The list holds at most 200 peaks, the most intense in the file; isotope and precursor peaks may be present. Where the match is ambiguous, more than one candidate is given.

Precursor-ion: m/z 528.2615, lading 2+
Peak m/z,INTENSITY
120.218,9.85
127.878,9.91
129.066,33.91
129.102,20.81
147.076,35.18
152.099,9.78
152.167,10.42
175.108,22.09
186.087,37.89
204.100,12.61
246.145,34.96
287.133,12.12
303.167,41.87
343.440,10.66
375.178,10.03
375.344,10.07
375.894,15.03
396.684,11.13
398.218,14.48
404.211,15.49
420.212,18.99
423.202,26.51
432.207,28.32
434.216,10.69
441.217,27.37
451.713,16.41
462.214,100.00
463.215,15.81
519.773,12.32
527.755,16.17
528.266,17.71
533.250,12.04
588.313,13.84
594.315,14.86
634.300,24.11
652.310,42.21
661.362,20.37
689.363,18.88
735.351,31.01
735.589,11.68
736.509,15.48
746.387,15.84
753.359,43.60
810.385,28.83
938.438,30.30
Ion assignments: 129.066 y1-18, 147.076 y1, 246.145 y2, 303.167 y3, 396.684 b8-18^2+, 404.211 y4, 528.266 parent^2+, 533.250 y5, 634.300 b6-18, 652.310 b6, 689.363 y6, 735.351 b7-18, 746.387 y7, 753.359 b7, 810.385 b8
Assignment: (-17.03)-QPTGRETGVQ
Confidence: very high
Molecular formula: C43H70N14O17
Precursor error: +3.9 ppm
Cleavages seen: 7 of 9
Measured neutral mass: 1054.508 Da
Order taken from the database: Q1-T3

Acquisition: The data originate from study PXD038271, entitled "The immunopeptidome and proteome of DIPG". Sample from Homo sapiens. Experimental condition: strain: SU-DIPG27; material: cultured cells; health: diffuse intrinsic pontine glioma; medium: tumor stem medium; extract: HLA-A2 peptide pull-down (BB7.2); method: Q Exactive Plus, nanoLC-MS/MS DDA. The workflow contained no protease digestion step. Fragmented using HCD.